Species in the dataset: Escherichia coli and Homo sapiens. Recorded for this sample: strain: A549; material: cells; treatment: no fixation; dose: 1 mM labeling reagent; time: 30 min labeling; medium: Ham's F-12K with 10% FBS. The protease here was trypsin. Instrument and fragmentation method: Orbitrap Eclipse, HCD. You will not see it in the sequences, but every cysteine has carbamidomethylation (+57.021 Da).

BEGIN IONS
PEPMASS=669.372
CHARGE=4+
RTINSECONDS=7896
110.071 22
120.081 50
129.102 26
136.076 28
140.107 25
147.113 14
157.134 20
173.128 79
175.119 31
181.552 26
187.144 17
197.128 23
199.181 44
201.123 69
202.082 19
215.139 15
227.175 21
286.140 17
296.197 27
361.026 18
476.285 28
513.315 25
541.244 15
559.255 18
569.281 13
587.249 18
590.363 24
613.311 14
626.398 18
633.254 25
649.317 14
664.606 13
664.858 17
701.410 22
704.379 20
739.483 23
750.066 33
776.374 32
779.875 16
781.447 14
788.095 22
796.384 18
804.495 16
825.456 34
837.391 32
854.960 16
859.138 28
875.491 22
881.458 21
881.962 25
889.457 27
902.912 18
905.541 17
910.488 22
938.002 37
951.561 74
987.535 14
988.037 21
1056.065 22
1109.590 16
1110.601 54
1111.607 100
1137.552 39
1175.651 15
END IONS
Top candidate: VTLLHHVLEEAEKSHPDLLQLPR - 0.99
Bond coverage: 13 of 22 | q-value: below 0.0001 | Protein: Inverted formin-2 (INF2, Q27J81) | Residues: 798-820 | Protein's organism: Homo sapiens | Neutral mass: 2673.459 Da | Order not fixed by the main ion series: E9-K13, S14-H15, P16-D17, Q20-P22
Explained peaks:
imm H	110.071
a2+	173.128
y1+	175.119
b2+	201.123
b3-H2O+	296.197
y8++	476.285
y4+	513.315
y5+	626.398
b6+	701.410
y18+++	704.379
y6+	739.483
y19+++	750.066
y21+++	825.456
y22+++	859.138
y15++	881.458
y15++ isotope	881.962
y16++	938.002
y8+	951.561
y17++	987.535
y17++ isotope	988.037
y18++	1056.065
y10+	1175.651